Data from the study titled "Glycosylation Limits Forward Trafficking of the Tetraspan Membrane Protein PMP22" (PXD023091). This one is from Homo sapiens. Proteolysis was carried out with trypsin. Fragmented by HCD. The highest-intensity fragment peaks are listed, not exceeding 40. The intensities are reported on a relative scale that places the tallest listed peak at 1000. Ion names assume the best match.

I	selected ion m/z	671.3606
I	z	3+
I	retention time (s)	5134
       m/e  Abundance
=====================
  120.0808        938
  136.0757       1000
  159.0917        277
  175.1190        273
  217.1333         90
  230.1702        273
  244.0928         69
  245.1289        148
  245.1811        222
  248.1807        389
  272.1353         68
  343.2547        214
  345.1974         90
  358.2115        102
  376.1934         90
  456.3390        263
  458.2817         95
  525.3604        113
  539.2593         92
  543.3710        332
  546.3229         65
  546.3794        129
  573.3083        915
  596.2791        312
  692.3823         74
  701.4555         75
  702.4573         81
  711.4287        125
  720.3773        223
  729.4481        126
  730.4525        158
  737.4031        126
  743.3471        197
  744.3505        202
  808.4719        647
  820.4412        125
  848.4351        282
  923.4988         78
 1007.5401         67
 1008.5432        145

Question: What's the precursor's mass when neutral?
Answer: 2011.060 Da [(m/z − 1.00728) × 3].

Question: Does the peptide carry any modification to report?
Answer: Yes. Present: a TMT 6/10/11-plex tag on the N-terminus.

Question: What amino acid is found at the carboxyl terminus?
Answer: Arginine (R).

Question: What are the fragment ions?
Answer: y1 +R (175.12) | y6 (808.47) | y7 +D (923.50) | b1 +[+229.1629]-D (345.20) | b2 +L (458.28) | b3 +D (573.31) | b4 +F (720.38) | b5 +Q (848.44) | a4 (692.38) | a5 (820.44) | int. PF-CO (217.13) | int. QD (244.09) | int. PF (245.13) | int. PFL (358.21) | immonium F (120.08) | immonium Y (136.08) | intact tag (230.17)

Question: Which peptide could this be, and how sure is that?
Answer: [+229.1629]-DLDFQLQDPFLLYR
Probability correct: 99%
Competing matches: none in contention

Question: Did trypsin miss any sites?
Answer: No.

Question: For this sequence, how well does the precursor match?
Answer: The error is -0.9 ppm, given a calculated m/z of 671.3612.

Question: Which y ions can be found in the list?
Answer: y1, y6 and y7.

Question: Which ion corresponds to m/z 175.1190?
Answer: It is y1 at m/z 175.1190: the last residue (R), charge 1+.